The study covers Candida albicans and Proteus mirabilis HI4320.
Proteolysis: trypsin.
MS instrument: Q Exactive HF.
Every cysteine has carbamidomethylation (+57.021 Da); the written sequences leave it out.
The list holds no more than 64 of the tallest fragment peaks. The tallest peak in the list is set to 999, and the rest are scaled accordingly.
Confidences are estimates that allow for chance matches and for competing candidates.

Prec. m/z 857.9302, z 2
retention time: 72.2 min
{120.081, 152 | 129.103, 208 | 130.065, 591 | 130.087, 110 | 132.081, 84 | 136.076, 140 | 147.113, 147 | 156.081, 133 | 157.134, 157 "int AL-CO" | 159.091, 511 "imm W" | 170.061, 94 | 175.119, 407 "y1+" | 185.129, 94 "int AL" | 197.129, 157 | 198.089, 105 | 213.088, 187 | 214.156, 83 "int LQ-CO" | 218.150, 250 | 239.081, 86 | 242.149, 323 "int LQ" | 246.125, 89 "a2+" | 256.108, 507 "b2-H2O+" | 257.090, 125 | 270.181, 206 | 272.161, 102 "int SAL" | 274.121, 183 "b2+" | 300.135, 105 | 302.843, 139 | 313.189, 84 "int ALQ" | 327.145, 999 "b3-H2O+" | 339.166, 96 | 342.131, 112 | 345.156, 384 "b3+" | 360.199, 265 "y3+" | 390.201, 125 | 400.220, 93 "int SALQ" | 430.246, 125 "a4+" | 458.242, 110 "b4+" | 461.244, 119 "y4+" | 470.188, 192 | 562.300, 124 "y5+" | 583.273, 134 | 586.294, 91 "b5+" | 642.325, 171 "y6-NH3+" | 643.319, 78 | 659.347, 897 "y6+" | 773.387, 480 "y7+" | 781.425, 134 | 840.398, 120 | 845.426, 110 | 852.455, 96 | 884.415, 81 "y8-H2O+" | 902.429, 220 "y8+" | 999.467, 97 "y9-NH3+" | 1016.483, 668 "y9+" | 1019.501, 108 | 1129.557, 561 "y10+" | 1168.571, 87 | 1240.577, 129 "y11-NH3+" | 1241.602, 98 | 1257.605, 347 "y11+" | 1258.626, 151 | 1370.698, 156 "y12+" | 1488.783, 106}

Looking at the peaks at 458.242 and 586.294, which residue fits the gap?
The difference is 128.052, which corresponds to glutamine (Q), residue mass 128.059.

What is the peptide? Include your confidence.
WSALQLNENPTTGQR
Certainty: secure
Lower-ranked matches: none close